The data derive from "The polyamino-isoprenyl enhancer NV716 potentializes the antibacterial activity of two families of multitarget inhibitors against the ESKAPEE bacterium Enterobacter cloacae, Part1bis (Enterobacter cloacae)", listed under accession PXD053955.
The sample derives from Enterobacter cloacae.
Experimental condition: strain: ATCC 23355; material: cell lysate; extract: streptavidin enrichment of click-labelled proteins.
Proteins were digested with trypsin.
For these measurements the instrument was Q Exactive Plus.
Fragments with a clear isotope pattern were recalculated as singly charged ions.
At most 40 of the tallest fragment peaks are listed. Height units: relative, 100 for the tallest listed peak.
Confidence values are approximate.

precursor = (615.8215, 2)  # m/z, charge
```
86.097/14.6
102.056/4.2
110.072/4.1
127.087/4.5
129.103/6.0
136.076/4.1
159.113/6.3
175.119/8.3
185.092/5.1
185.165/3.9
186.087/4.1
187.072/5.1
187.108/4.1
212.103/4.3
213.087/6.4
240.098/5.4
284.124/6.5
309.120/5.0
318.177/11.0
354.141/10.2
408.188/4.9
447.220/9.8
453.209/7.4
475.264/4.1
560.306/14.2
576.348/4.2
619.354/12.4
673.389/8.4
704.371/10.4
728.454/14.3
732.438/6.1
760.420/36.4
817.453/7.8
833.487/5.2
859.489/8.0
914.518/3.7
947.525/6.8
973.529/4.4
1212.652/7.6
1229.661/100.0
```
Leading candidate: EGANVSIIENGK - 99%
Elemental formula: C51H87N15O20
Monoisotopic mass: 1229.6252 Da
Mass error: +2.7 ppm
Matched intensity: 37%
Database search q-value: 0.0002
Measured neutral mass: 1229.628 Da
Stretches of unproven order: E1-G2, N10-K12
Peak labels: 86.10 immonium L/I, 102.06 a1, 129.10 y1-18, 187.07 b2, 187.11 y2-17, 240.10 b3-18, 318.18 y3, 354.14 b4-18, 447.22 y4, 453.21 b5-18, 560.31 y5, 673.39 y6, 760.42 y7, 859.49 y8, 973.53 y9